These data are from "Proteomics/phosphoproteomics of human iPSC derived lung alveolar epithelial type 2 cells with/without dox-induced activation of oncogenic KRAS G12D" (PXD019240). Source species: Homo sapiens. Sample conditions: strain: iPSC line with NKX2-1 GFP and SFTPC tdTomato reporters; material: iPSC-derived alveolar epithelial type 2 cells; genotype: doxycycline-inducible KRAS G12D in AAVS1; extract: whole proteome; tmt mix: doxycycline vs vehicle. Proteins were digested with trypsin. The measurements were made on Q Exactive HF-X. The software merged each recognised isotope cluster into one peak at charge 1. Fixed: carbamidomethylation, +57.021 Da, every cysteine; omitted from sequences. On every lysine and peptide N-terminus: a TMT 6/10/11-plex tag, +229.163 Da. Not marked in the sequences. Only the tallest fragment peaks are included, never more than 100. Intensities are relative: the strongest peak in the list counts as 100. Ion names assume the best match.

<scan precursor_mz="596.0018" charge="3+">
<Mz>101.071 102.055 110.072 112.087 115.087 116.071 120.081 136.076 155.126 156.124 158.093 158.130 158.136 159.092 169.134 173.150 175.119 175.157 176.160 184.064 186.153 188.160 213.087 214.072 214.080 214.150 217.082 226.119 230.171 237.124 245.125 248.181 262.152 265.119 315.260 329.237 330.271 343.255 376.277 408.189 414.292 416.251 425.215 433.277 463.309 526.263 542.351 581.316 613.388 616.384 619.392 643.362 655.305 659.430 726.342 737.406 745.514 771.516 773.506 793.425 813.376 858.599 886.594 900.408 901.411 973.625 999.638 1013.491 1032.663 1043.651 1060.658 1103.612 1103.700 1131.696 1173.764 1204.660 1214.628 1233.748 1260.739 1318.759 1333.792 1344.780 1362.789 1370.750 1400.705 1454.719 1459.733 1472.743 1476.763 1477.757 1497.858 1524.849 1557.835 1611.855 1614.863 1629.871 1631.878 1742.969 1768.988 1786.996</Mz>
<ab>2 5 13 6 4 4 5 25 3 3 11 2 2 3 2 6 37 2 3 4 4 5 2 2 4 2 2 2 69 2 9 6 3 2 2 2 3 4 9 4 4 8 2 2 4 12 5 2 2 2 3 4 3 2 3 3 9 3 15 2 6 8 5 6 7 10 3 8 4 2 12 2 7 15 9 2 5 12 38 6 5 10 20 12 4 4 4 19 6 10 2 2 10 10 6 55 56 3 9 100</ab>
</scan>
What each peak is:
m/z 230.171: intact tag
m/z 1260.739: b7
m/z 175.119: y1
m/z 136.076: imm(Y)
m/z 773.506: b2
m/z 1131.696: b6
m/z 1370.750: y10
m/z 526.263: y4
m/z 1060.658: b5
m/z 158.093: y1-NH3
m/z 973.625: b4
m/z 745.514: a2
m/z 245.125: y2-NH3
m/z 858.599: a3
m/z 1013.491: y9
m/z 416.251: b1
m/z 1103.700: a6
m/z 813.376: y7
m/z 112.087: imm(R-NH3)
m/z 900.408: y8
m/z 886.594: b3
m/z 102.055: imm(E)
m/z 1032.663: a5
m/z 408.189: y3-NH3
m/z 726.342: y6
m/z 262.152: y2
m/z 159.092: imm(W)
m/z 655.305: y5
m/z 425.215: y3
m/z 1524.849: b9
Proposed peptide: WKLSSAETYSR, probability 99%
Monoisotopic mass: 1784.9827 Da
Precursor error: +0.5 ppm
Intensity explained: 40%
Cleavages seen: 10 of 10
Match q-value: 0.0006
Protein match: Neurobeachin-like protein 2 (NBEAL2, Q6ZNJ1)
Order taken from the database: none